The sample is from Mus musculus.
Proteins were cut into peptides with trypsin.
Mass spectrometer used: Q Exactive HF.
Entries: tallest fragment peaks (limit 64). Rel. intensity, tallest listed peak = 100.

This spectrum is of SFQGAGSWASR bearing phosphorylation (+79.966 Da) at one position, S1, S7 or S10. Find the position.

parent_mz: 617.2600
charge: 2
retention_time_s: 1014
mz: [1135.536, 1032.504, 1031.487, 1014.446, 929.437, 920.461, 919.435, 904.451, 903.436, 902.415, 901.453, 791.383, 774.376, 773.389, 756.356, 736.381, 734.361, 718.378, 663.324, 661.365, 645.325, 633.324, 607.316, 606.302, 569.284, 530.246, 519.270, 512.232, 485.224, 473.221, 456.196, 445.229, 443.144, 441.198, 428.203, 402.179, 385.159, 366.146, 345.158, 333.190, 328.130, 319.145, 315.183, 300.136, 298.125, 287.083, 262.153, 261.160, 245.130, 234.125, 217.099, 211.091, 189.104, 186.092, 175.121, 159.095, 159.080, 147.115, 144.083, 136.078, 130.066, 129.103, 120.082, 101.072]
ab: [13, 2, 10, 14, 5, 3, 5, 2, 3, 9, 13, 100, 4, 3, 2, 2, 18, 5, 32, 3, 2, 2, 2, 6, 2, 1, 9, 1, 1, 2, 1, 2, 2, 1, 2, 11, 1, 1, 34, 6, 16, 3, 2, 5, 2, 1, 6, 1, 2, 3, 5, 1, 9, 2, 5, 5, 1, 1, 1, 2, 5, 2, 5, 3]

The site is S1: S(ph)FQGAGSWASR. y6 at 663.324, y7 at 734.361 and y8 at 791.383: consistent with S1, not with S7. ion(s): y6 at 663.324, y7 at 734.361 and y8 at 791.383 | fits: S1 | does not fit: S10.

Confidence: very strong, 99%
Explained peaks: y1 +R at 175.121; y2 +S at 262.153; y3 +A at 333.190; y4 +W at 519.270; y5 +S at 606.302; y6 +G at 663.324; y7 +A at 734.361; y8 +G at 791.383; y9 +Q at 919.435; y3-H2O at 315.183; y9-NH3 at 902.415; b2-H3PO4 at 217.099; b3-H3PO4 at 345.158; b4-H3PO4 at 402.179; b5-H3PO4 at 473.221; a2 at 287.083; Imm-Q at 101.072; Imm-F at 120.082